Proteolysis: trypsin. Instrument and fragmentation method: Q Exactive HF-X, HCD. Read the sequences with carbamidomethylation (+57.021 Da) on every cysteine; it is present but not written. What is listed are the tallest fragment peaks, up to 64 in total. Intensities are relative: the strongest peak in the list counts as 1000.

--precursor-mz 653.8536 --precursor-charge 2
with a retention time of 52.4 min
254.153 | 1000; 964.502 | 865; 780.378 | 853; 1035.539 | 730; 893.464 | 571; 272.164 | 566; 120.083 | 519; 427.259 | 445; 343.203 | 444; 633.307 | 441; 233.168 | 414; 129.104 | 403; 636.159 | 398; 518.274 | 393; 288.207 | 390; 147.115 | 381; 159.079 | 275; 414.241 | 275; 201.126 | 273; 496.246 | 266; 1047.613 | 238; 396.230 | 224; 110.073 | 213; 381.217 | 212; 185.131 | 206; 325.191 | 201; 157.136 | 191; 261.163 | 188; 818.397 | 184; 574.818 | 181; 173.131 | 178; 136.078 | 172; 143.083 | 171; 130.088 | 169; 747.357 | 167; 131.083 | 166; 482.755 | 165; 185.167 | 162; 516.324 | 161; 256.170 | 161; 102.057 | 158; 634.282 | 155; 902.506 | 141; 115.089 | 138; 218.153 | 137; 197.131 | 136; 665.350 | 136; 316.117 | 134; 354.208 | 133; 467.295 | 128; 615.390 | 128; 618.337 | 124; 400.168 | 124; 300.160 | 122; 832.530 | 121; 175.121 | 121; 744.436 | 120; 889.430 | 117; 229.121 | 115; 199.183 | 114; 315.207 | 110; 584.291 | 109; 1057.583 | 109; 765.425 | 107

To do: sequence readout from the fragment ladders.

Precursor: m/z 653.8536; charge: 2+; neutral mass: 1305.693 Da.

y series, read from the C-terminus, starting from water plus a proton (19.018):
y1 147.115: +128.097 = K
y2 218.153: +71.038 = A
y3 381.217: +163.064 = Y
y4 496.246: +115.029 = D
y5 633.307: +137.061 = H
y6 780.378: +147.071 = F
y7 893.464: +113.086 = L/I
y8 964.502: +71.038 = A
y9 1035.539: +71.037 = A
What remains between the final y ion and the whole peptide (MH+)? 271.16 = a stretch that the mass alone does not identify

For the b series, read from the N-terminus and start from a proton (1.007):
b2 159.079: +158.072 = a gap, perhaps A + S, or G + T
b3 272.164: +113.085 = L/I
b4 343.203: +71.039 = A
b5 414.241: +71.038 = A

Together the steps give [158.072 Da]LAALFHDYAK, with each open stretch written as its mass. Leu and Ile weigh the same, so both are written L.

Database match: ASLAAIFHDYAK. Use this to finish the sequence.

158.072 Da is AS, whose residues add up to 158.069.
Its calculated mass is 1305.672 Da, and the precursor gives 1305.693.

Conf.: 99%
Fragment assignments: 254.153 b3-18 | 964.502 y8 | 780.378 y6 | 1035.539 y9 | 893.464 y7 | 272.164 b3 | 120.083 imm. F | 343.203 b4 | 633.307 y5 | 233.168 int(IF-28) | 129.104 y1-18 | 518.274 y9(2+) | 147.115 y1 | 159.079 b2 | 414.241 b5 | 201.126 y2-17 | 496.246 y4 | 396.230 b5-18 | 110.073 imm. H | 381.217 y3 | 185.131 int(LA) | 325.191 b4-18 | 157.136 int(LA-28) | 261.163 int(IF) | 574.818 y10(2+) | 136.078 imm. Y | 143.083 int(AA) | 130.088 y1-17 | 131.083 a2 | 482.755 y8(2+) | 256.170 int(LAA) | 115.089 int(AA-28) | 218.153 y2 | 618.337 y11(2+) | 400.168 int(FHD) | 315.207 a4